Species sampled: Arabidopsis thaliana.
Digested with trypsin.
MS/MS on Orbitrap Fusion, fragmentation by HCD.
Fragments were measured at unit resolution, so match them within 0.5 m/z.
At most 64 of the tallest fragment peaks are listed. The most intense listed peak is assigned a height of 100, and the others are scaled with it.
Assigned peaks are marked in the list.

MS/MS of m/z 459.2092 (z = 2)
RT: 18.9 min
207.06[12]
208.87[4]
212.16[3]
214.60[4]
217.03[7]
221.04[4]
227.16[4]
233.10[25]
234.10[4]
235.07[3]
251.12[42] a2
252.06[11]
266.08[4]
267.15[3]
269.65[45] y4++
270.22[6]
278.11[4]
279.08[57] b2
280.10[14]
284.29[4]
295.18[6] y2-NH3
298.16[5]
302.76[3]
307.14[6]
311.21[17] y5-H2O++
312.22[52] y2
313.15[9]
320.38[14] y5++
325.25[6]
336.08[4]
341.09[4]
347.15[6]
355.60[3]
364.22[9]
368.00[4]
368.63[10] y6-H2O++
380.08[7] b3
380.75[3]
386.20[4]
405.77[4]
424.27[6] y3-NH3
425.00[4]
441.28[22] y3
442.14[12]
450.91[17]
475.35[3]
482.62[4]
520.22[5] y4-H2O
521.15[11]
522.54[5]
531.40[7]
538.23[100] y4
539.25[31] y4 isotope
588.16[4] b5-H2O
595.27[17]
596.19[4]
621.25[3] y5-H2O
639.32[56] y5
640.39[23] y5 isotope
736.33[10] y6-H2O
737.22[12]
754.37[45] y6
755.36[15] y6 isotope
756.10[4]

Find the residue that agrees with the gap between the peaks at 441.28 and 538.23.
It works out to 96.95, which fits proline (P) (residue mass 97.05).

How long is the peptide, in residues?
7 residues.

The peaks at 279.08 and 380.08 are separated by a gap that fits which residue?
Observed difference: 101.00. Matching residue: threonine (T). Residue mass: 101.05.

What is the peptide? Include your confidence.
YDTPEHR (firm, 99%)

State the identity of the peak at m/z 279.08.
m/z 279.08 = b2; the first 2 residues (YD), charge 1+.